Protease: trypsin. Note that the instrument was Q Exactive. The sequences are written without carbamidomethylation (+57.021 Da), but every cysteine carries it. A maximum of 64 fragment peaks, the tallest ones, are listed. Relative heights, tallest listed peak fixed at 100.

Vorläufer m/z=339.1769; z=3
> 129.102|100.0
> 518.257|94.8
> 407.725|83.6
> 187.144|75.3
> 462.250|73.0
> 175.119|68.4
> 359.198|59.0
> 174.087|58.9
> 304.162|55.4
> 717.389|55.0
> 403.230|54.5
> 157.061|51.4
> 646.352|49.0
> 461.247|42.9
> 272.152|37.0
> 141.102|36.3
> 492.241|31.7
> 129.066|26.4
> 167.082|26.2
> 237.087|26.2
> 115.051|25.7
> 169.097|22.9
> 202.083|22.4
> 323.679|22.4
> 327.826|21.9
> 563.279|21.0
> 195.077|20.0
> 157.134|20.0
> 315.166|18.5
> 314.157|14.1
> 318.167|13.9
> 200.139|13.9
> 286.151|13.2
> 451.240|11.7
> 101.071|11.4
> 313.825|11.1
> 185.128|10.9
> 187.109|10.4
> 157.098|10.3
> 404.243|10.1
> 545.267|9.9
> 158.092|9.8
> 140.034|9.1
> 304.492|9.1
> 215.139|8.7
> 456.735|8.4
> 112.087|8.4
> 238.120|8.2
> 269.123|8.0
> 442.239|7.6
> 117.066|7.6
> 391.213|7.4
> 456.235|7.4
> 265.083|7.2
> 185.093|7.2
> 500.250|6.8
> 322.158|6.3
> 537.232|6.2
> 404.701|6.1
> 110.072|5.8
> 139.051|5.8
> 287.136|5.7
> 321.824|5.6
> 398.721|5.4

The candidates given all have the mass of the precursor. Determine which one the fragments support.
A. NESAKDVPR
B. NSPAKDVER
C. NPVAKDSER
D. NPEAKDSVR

B, which is NSPAKDVER. The counts of b and y ions that match are 2 for A, 11 for B, 3 for C and 2 for D.

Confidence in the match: very high, 99%
Fragment ions: immonium R-17 = 112.09, PA-28 internal = 141.10, SP-28 internal = 157.10, y1-17 = 158.09, SP-18 internal = 167.08, PA internal = 169.10, a2 = 174.09, y1 = 175.12, SP internal = 185.09, AK internal = 200.14, b2 = 202.08, y7^3+ = 272.15, y2-18 = 286.15, y2-17 = 287.14, y2 = 304.16, y5-17^2+ = 315.17, y5^2+ = 323.68, y6^2+ = 359.20, y7-18^2+ = 398.72, y3 = 403.23, y7^2+ = 407.73, y8-18^2+ = 442.24, y8^2+ = 451.24, y4-18 = 500.25, y4 = 518.26, y5 = 646.35, y6 = 717.39